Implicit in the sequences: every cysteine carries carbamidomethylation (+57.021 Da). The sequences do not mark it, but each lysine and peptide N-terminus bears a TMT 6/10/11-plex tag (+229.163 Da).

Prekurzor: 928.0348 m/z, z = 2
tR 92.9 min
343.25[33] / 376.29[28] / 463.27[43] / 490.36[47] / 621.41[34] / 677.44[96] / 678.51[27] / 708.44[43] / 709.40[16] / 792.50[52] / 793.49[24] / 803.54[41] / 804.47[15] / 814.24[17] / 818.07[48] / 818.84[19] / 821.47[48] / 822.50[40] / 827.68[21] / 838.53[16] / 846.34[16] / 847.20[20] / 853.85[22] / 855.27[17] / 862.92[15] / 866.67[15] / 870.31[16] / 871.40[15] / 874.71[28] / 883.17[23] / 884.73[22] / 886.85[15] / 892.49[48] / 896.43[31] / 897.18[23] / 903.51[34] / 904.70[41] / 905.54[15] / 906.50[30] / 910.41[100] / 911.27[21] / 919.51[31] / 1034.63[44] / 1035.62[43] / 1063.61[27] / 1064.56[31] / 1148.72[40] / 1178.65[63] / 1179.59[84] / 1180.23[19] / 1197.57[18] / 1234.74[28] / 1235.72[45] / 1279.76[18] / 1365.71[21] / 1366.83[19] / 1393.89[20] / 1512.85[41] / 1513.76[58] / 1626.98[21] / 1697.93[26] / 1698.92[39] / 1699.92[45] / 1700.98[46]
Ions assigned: y1 376.29, y2 463.27, y4 677.44, y5 792.50, y7 1034.63, y9 1234.74, y10 1365.71, y11 1512.85, b1 343.25, b2 490.36, b3 621.41, b4 708.44, b5 821.47, b7 1063.61, b8 1178.65, b9 1279.76, b5-H2O 803.54, y4 13C 678.51, b4 13C 709.40, b5-H2O 13C 804.47, y10 13C 1366.83
Ranking:
* LFMSLLEDTLSK: 99%
Formula: C79[13C]8H145N15[15N]2O24S | Bond coverage: 10 of 11 | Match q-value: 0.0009 | Taxon: Mus musculus | Order not shown by the fragments: L6-E7

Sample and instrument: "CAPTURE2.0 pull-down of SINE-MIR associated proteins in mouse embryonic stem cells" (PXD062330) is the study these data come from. Organism(s): Mus musculus. Experimental condition: strain: embryonic stem cells; material: cells; extract: CAPTURE2.0 biotin pull-down (biotinylated dCas9 with MIR-targeting sgRNAs). Digestion protease: trypsin. MS/MS on Orbitrap Eclipse, fragmentation by CID. Fragment tolerance: 0.5 m/z.